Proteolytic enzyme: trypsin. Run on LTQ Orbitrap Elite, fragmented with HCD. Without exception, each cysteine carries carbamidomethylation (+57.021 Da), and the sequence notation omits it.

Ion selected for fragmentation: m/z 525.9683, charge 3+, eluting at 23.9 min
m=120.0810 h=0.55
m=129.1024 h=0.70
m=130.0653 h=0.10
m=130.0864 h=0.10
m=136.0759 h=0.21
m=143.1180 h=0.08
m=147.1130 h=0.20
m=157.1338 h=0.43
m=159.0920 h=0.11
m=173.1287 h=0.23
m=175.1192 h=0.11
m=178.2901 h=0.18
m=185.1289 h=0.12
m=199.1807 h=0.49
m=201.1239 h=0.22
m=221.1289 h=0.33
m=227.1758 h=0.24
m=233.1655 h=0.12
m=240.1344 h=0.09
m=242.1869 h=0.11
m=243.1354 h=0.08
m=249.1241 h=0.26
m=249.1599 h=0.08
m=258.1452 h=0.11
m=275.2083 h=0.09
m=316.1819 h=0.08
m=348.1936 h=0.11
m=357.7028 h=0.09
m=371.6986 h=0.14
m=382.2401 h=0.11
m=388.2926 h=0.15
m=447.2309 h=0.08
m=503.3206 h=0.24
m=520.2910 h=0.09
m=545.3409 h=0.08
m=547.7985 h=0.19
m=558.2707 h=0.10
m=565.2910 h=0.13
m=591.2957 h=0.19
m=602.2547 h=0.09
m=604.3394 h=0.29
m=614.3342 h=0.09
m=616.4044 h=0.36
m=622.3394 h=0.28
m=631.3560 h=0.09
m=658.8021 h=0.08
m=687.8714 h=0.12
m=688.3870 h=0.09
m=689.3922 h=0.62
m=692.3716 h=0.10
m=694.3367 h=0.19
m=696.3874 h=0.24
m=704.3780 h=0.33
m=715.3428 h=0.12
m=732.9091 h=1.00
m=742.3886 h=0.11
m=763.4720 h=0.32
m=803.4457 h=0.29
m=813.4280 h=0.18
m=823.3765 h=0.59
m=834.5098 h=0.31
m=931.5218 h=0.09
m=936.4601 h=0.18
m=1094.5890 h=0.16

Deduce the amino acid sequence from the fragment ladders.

Given a precursor m/z of 525.9683 and a charge of 3+, the neutral mass equals 1574.883 Da.

y ions, from the C-terminus, starting at water plus a proton (19.018):
y1 147.1130: +128.0952 = K
y2 275.2083: +128.0953 = K
y3 388.2926: +113.0843 = L/I
y4 503.3206: +115.0280 = D
y5 616.4044: +113.0838 = L/I
y6 763.4720: +147.0676 = F
y7 834.5098: +71.0378 = A
Remaining mass between the last y ion and MH+: 741.38 = an unread stretch

b series read N-terminus first; origin at a proton (1.007):
b2 185.1289: +184.1216 = a gap that could be A + L/I
b? 614.3342: +429.2053 = an unread stretch
b? 742.3886: +128.0544 = Q
b? 813.4280: +71.0394 = A

Sequence with mass gaps: <184.1216><429.2053>QAFLDLKK. Read L as L or I.

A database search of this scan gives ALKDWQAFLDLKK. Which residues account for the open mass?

184.1216 Da is AL, whose residues add up to 184.121.
429.2053 Da is KDW, whose residues add up to 429.201.
Its calculated mass is 1574.882 Da, and the precursor gives 1574.883.

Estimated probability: 99%
Matched peaks:
  120.0810 imm(F)
  129.1024 y1-H2O
  130.0864 y1-NH3
  147.1130 y1
  157.1338 a2
  159.0920 imm(W)
  185.1289 b2
  275.2083 y2
  371.6986 b6^2
  382.2401 y6^2
  388.2926 y3
  503.3206 y4
  520.2910 precursor-NH3^3
  558.2707 int KDWQ
  614.3342 b5
  616.4044 y5
  687.8714 y11-NH3^2
  696.3874 y11^2
  742.3886 b6
  763.4720 y6
  813.4280 b7
  834.5098 y7
Likely co-fragmented peptide: TFVLEVMGR (2+, m/z 526.28): y1 175.1192, b2 249.1241, b3 348.1936, y5 591.2957, b6 689.3922, y6 704.3780, y7 803.4457